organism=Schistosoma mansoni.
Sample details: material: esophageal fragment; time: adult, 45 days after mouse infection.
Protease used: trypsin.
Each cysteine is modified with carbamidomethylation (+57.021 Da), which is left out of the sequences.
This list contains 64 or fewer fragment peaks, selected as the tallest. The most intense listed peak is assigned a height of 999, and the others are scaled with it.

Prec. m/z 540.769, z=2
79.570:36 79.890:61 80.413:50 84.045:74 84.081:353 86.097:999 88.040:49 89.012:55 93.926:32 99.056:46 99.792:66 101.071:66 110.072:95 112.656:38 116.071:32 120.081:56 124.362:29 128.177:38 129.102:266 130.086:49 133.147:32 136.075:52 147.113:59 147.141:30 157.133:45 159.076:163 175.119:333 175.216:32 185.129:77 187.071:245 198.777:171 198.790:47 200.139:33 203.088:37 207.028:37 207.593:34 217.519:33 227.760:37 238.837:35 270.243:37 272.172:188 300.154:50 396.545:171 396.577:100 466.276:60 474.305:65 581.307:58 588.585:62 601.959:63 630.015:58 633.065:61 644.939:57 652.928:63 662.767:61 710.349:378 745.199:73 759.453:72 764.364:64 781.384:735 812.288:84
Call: DALAEDYKR, probability 99%
Mods: none
Monoisotopic mass: 1079.5247 Da
Matched intensity: 57%
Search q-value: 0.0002
Neutral mass: 1079.523 Da
Order not shown by the fragments: D1-A2, Y7-K8
Peak assignments: immonium E-18 84.05, immonium K-17 84.08, immonium L/I 86.10, a1 88.04, immonium Y 136.08, internal-AL-28 157.13, a2 159.08, y1 175.12, internal-AL 185.13, b2 187.07, b3 300.15, y3 466.28, y4 581.31, y5 710.35, y6-17 764.36, y6 781.38